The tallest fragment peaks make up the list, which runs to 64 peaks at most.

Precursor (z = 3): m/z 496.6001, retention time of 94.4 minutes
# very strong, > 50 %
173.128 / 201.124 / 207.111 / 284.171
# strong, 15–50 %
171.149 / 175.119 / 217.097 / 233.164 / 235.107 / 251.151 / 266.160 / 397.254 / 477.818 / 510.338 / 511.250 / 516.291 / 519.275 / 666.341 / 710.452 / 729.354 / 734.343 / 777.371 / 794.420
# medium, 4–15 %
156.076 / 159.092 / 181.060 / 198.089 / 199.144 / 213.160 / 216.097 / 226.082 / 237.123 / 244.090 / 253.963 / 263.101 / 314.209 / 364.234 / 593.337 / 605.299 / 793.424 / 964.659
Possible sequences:
  LSQDNGYTVLLHK (highly likely, 90%)
PTMs: none; Formula: C66H106N18O21; Precursor error: +0.3 ppm; Bond coverage: 5 of 12; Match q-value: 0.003; Protein match: Peptidoglycan-binding protein CsiV (PA3003, Q9HZK2); Residues: 72-84; Protein's organism: Pseudomonas aeruginosa; Order taken from the database: L1-S2, Q3-Y7, T8-V9, H12-K13
Ions assigned: 284.17 (y(2)) | 397.25 (y(3)) | 510.34 (y(4)) | 710.45 (y(6)) | 201.12 (b(2)) | 266.16 (y(2)-H2O) | 173.13 (a(2)) | 364.23 (internal LLH)

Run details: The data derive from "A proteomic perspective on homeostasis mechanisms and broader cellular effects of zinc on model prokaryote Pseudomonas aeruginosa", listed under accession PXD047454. Taxonomy: Pseudomonas aeruginosa PAO1. Recorded for this sample: material: cells; medium: M9 minimal medium; time: 16 h (mid-log phase). The peptides result from digestion with trypsin. The measurements were made on Q Exactive.